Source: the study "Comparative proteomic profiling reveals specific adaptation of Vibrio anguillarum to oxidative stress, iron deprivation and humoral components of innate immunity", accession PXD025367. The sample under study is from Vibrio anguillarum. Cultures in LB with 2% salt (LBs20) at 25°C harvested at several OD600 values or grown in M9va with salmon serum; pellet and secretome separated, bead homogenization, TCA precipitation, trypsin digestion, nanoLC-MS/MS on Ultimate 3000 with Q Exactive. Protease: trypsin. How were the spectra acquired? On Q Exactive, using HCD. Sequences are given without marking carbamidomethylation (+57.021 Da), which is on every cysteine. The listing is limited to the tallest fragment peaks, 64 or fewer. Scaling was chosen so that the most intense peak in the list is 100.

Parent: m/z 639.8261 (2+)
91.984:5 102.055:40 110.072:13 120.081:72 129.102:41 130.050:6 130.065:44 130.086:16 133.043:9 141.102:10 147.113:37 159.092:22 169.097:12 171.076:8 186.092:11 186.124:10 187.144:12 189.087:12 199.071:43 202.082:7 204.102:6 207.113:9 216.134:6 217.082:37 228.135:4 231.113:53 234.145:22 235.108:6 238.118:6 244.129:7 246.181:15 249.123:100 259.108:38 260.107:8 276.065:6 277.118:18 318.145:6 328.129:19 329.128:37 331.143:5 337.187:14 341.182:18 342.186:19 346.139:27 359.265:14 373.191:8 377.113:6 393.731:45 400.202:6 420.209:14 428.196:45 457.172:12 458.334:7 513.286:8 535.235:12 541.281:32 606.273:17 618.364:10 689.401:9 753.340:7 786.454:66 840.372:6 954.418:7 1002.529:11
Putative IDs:
- EFSEPACVIVK | 99%
Modified residues: only the fixed ones; Monoisotopic mass: 1277.6326 Da; Taxon: Vibrio anguillarum; Neutral mass: 1277.638 Da
Peak annotations: 147.113 -> y1 +K | 246.181 -> y2 +V | 359.265 -> y3 +I | 458.334 -> y4 +V | 618.364 -> y5 +C | 689.401 -> y6 +A | 786.454 -> y7 +P | 393.731 -> y7 2+ | 1002.529 -> y9 +SE | 277.118 -> b2 +EF | 129.102 -> y1-H2O | 130.086 -> y1-NH3 | 259.108 -> b2-H2O | 346.139 -> b3-H2O | 102.055 -> a1 | 249.123 -> a2 | 141.102 -> internal PA-CO | 169.097 -> internal PA | 189.087 -> internal SE-CO | 199.071 -> internal SE-H2O | 207.113 -> internal FS-CO | 217.082 -> internal SE | 235.108 -> internal FS | 260.107 -> internal CV | 329.128 -> internal PAC | 331.143 -> internal ACV | 373.191 -> internal CVI | 428.196 -> internal PACV | 541.281 -> internal PACVI | 120.081 -> imm. F | 133.043 -> imm. C(cam)
Apparently also in the isolation window: GKCDTWTINSFADGESK (3+, m/z 639.29): 186.124 -> b2 | 234.145 -> y2 | 420.209 -> y4 | 535.235 -> y5 | 606.273 -> y6 | 753.340 -> y7 | 840.372 -> y8 | 954.418 -> y9